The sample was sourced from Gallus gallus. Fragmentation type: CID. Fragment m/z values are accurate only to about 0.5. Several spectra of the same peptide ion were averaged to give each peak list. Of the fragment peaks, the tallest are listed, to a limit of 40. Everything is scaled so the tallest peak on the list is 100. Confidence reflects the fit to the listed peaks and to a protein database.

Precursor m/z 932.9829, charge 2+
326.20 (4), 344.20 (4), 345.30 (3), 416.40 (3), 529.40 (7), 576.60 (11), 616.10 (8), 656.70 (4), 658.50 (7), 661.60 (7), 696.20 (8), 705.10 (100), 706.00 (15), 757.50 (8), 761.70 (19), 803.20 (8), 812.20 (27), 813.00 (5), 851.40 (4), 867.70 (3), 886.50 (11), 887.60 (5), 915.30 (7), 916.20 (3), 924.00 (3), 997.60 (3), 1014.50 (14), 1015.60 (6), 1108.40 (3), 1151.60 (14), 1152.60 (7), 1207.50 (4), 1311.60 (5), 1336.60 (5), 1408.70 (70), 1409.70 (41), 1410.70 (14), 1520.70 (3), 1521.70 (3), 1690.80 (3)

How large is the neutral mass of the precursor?
First m/z − 1.00728, then × 2: 1863.951 Da.

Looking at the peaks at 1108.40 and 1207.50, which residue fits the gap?
Observed difference: 99.10. Matching residue: valine (V). Residue mass: 99.07.

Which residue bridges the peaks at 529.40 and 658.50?
A residue mass of 129.04, that of glutamate (E), matches the observed gap of 129.10.

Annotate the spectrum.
{"b3-H2O": 326.20, "b3": 344.20, "y4": 416.40, "y5": 529.40, "y10(2+)": 576.60, "y6": 658.50, "b6-H2O or y12-H2O(2+)": 696.20, "y12(2+)": 705.10, "y7": 757.50, "y13(2+)": 761.70, "y14-H2O(2+)": 803.20, "y14(2+)": 812.20, "b7": 851.40, "y8": 886.50, "y8+i": 887.60, "precursor-H2O(2+)": 924.00, "y9-NH3": 997.60, "y9": 1014.50, "y9+i": 1015.60, "b9": 1108.40, "y10": 1151.60, "y10+i": 1152.60, "b10": 1207.50, "y11": 1311.60, "b11": 1336.60, "y12": 1408.70, "y12+i": 1409.70, "b13": 1520.70, "b15": 1690.80}

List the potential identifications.
IETLPC(cam)HQEVELAAVR
Probability: 0.99

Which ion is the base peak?
That peak, m/z 705.10, is y12(2+): the last 12 residues (PCHQEVELAAVR), charge 2+.